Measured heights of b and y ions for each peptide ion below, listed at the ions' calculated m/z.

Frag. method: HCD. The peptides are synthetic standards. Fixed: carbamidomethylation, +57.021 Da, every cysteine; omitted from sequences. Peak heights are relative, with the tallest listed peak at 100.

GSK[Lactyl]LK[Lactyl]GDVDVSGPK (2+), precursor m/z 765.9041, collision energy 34
147.11 9 y1
244.17 10 y2
301.19 12 y3
345.18 39 b3
388.22 25 y4
458.26 9 b4
487.29 15 y5
537.28 3 y10^2+
602.31 13 y6
658.38 3 b5
701.38 18 y7
816.41 7 y8
873.43 100 y9
1073.55 76 y10
1186.63 35 y11

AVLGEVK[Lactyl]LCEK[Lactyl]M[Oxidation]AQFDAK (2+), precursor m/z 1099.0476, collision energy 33
147.11 29 y1
171.11 100 b2
218.15 71 y2
284.20 23 b3
333.18 54 y3
341.22 28 b4
470.26 99 b5
480.25 79 y4
569.33 38 b6
608.30 41 y5
679.34 88 y6
769.45 43 b7
826.38 54 y7
882.53 13 b8
1026.49 41 y8
1155.54 38 y9

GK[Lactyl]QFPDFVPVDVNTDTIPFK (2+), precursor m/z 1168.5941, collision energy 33
147.11 16 y1
258.14 100 b2
294.18 9 y2
386.20 77 b3
391.23 67 y3
504.32 7 y4
533.27 26 b4
605.37 12 y5
720.39 4 y6
745.35 3 b6
821.44 6 y7
866.41 2 b15^2+
892.42 6 b7
935.48 12 y8
973.48 3 b17^2+
991.49 8 b8
1034.55 13 y9
1088.54 3 b9
1149.58 9 y10
1248.65 2 y11
1345.70 90 y12
1444.77 10 y13
1591.84 8 y14
1706.86 3 y15
1803.92 16 y16

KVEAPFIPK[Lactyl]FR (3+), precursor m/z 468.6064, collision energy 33
175.12 8 y1
228.17 1 b2
263.16 1 b5^2+
310.18 26 y4^2+
322.19 9 y2
357.21 1 b3
428.25 13 b4
440.26 1 y6^2+
522.30 12 y3
525.30 6 b5
619.36 100 y4
672.37 29 b6
732.44 2 y5
785.46 2 b7
879.51 1 y6

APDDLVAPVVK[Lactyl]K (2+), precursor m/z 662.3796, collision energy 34
147.11 15 y1
169.10 23 b2
284.12 14 b3
347.23 58 y2
399.15 43 b4
446.30 33 y3
512.24 22 b5
611.30 27 b6
626.86 10 y11^2+
642.42 100 y5
682.34 9 b7
713.46 89 y6
812.52 62 y7
925.61 18 y8
977.53 4 b10
1040.64 17 y9
1155.66 32 y10

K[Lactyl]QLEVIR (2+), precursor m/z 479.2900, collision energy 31
175.12 25 y1
288.20 5 y2
315.20 14 y5^2+
329.18 23 b2
335.69 1 b5^2+
387.27 8 y3
442.27 3 b3
516.31 13 y4
571.31 2 b4
629.40 100 y5
670.38 1 b5
757.46 35 y6
783.46 1 b6

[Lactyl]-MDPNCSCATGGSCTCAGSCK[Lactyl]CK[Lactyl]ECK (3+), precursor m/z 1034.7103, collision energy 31
147.11 100 y1
436.19 8 y3
530.19 11 b4
766.30 16 y11^2+
777.25 8 b6
1083.42 10 y18^2+
1163.44 4 y19^2+
1371.57 6 y10
2165.84 16 y18

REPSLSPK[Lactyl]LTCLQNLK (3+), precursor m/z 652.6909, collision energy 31
147.11 38 y1
192.11 2 b3^2+
260.20 10 y2
286.15 16 b2
335.68 19 b6^2+
374.24 12 y3
383.20 5 b3
470.24 17 b4
502.30 9 y4
583.32 71 b5
615.38 19 y5
670.35 100 b6
848.94 7 b14^2+
967.52 63 b8
1080.60 5 b9

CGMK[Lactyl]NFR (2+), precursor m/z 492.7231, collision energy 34
175.12 40 y1
218.06 1 b2
318.68 6 y4^2+
322.19 24 y2
384.20 7 y5^2+
412.71 1 y6^2+
436.23 68 y3
636.35 100 y4
767.39 64 y5
824.41 86 y6